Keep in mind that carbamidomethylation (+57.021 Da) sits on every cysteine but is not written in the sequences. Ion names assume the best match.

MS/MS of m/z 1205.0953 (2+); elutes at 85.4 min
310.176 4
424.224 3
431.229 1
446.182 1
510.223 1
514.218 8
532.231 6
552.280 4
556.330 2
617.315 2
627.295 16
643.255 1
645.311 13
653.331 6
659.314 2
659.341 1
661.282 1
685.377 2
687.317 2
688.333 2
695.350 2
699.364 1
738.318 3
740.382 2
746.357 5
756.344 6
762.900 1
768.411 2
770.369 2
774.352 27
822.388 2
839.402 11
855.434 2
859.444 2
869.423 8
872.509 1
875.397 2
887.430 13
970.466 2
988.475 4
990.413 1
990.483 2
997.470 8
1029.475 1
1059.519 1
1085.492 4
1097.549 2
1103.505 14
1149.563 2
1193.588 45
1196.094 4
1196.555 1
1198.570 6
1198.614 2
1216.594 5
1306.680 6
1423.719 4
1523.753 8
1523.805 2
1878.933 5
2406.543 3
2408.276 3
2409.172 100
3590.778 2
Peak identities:
310.176,y2 +YK
424.224,y3 +N
552.280,y4 +Q
653.331,y5 +T
839.402,y6 +W
997.470,y8 +GT
1193.588,y10 +PV
1306.680,y11 +L
532.231,b5
645.311,b6 +I
774.352,b7 +E
887.430,b8 +I
988.475,b9 +T
1103.505,b10 +D
1216.594,b11 +L
822.388,y6-NH3
514.218,b5-H2O
627.295,b6-H2O
756.344,b7-H2O
869.423,b8-H2O
970.466,b9-H2O
1085.492,b10-H2O
1198.570,b11-H2O
617.315,a6
746.357,a7
859.444,a8
1196.094,precursor-H2O^2+
2409.172,precursor
Ranked matches:
- LDESSIEITDLPVGTWTQNYK, probability 99%
Modified residues: none; Formula: C107H165N25O38; Precursor mass error: +0.5 ppm; Share of listed intensity explained: 82%; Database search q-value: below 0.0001; Precursor neutral mass: 2408.176 Da; Order not fixed by the main ion series: L1-S5, P12-V13, G14-T15, Y20-K21

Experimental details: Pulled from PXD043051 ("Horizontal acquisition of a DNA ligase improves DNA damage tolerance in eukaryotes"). The sample is from Adineta vaga. Recorded for this sample: material: whole animal soluble protein extract. The protease used was trypsin. Spectra were acquired on timsTOF Pro.